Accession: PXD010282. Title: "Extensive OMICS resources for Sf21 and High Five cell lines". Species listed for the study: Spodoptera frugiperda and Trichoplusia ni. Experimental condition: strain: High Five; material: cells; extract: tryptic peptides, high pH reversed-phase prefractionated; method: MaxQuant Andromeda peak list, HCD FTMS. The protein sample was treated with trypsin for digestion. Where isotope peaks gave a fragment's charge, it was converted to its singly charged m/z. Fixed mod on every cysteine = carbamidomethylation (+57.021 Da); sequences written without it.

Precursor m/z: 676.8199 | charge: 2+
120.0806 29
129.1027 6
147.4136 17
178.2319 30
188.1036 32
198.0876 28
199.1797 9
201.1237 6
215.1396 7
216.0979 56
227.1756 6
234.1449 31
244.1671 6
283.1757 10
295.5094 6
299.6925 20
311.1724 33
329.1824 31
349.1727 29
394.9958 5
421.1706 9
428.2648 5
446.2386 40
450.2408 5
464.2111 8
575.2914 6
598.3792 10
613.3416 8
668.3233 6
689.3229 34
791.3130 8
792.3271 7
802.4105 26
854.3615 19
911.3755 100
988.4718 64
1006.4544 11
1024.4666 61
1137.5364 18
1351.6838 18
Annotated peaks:
m/z 234.14: y2 +SK
m/z 349.17: y3 +N(deam)
m/z 854.36: y8
m/z 911.38: y9 +G
m/z 1024.47: y10 +L
m/z 1137.54: y11 +I
m/z 216.10: b2 +NT
m/z 329.18: b3 +I
m/z 129.10: y1-H2O
m/z 1006.45: y10-H2O
m/z 198.09: b2-H2O
m/z 311.17: b3-H2O
m/z 188.10: a2
m/z 199.18: internal IL-CO
m/z 215.14: internal TI
m/z 227.18: internal IL
m/z 120.08: F immonium
Match: NTILGGGEFDN(deam)SK
Posterior probability: 0.99
Modifications: deamidation on N11
Formula: C57H89N15O23
Theoretical neutral mass: 1351.6256 Da
Intensity explained: 59%
Bond coverage: 6 of 12
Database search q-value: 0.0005
From protein: Multifunctional fusion protein (LOC113493698, A0A7E5VGP8)
Measured neutral mass: 1351.625 Da
Residues the ladder does not order: N1-T2, G6-D10, S12-K13